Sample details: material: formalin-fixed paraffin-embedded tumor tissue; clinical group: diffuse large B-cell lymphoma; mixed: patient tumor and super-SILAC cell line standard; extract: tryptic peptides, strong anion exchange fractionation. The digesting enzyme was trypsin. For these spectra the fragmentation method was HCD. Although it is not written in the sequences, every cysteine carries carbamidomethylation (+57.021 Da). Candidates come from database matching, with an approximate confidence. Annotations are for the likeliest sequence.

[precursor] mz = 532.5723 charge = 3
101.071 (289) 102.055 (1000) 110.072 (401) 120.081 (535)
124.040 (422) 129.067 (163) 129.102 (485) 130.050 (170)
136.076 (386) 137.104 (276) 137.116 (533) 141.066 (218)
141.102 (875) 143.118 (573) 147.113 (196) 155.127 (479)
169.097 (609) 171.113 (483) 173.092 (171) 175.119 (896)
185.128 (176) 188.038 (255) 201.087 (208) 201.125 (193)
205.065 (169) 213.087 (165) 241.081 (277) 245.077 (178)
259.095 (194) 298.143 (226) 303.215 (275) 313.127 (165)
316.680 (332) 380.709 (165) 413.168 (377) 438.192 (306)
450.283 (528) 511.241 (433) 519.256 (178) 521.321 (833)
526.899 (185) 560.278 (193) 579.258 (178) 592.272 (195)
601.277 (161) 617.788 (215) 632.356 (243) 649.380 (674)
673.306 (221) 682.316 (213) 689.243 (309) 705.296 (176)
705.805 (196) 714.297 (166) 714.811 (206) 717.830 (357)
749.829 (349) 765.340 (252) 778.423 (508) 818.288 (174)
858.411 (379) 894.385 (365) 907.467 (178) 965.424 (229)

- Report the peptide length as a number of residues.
  13 residues.

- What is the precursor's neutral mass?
  1594.695 Da, where the mass equals 3 times (m/z − 1.00728).

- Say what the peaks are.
  175.119 y1; 303.215 y2; 450.283 y3; 521.321 y4; 649.380 y5; 778.423 y6; 907.467 y7; 592.272 y9(2+); 749.829 y12(2+); 169.097 b2; 298.143 b3; 413.168 b4; 689.243 b6; 818.288 b7; 632.356 y5-17; 316.680 y5-17(2+); 380.709 y6-18(2+); 560.278 y9-64(2+); 717.830 y12-64(2+); 141.102 a2; 511.241 parent-64(3+); 526.899 parent-17(3+); 173.092 int. AE-28; 201.087 int. AE; 241.081 int. EE-18; 245.077 int. ED; 259.095 int. EE; 101.071 Q immonium; 102.055 E immonium; 120.081 F immonium

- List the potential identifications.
  PAEDM[Oxidation]EEEQAFKR
ID confidence: firm, 99%

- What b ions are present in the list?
  b2, b3, b4, b6 and b7.

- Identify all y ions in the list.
  y1, y2, y3, y4, y5, y6, y7, y9 and y12.

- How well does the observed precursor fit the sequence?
  Referenced to the computed m/z of 532.5717, the error is +1.1 ppm.

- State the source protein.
  Heterogeneous nuclear ribonucleoprotein K (HNRNPK, P61978), residues 23 to 35.